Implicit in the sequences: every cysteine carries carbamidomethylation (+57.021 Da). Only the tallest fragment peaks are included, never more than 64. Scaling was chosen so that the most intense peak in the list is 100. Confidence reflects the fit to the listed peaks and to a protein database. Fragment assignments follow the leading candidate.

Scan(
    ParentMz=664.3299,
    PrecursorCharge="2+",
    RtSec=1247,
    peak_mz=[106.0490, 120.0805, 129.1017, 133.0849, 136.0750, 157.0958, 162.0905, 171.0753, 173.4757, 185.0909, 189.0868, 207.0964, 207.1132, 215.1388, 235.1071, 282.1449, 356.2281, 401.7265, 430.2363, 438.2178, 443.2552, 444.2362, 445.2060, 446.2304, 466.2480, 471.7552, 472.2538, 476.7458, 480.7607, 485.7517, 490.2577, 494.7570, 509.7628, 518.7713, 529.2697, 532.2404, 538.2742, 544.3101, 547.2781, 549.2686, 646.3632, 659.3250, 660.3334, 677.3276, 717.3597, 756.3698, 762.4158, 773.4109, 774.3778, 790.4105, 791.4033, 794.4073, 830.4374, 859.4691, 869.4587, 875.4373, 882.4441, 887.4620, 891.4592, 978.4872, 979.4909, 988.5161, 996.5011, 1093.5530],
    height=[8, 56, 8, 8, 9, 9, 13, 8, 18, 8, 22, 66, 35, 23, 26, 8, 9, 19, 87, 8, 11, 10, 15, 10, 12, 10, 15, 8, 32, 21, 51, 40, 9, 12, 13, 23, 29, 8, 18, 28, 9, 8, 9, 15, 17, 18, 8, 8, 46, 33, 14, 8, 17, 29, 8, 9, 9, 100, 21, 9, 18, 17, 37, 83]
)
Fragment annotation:
106.0490: y1+
120.0805: F immonium
136.0750: Y immonium
189.0868: y2-H2O+
207.0964: y2+
207.1132: a2+
235.1071: b2+
282.1449: int. SPP
445.2060: int. PPSY
532.2404: int. PPSYS
538.2742: y9-H2O++
544.3101: y4-H2O+
547.2781: y9++
677.3276: int. PSYSK[+114.0429]
774.3778: int. PPSYSK[+114.0429]
790.4105: int. PSYSK[+114.0429]L
794.4073: y6-H2O+
978.4872: y8-H2O+
996.5011: y8+
1093.5530: y9+
Suggested sequence: FSPPSYSK[+114.0429]LTS (probable)
Calculated monoisotopic mass: 1326.6456 Da
Error: -0.3 ppm
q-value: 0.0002
Protein: Probable phospholipid-transporting ATPase IIA (Atp9a, O70228)
Protein positions: 1037-1047
Taxon: Mus musculus
Observed mass: 1326.645 Da
Order not shown by the fragments: F1-S2, P4-L9

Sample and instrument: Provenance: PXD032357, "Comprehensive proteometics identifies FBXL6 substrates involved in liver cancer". Organism: Mus musculus. Conditions of this sample: material: liver tissue; health: hepatocellular carcinoma. The digest was prepared with trypsin. The fragmentation method was HCD, and the measurements were made on Orbitrap Fusion.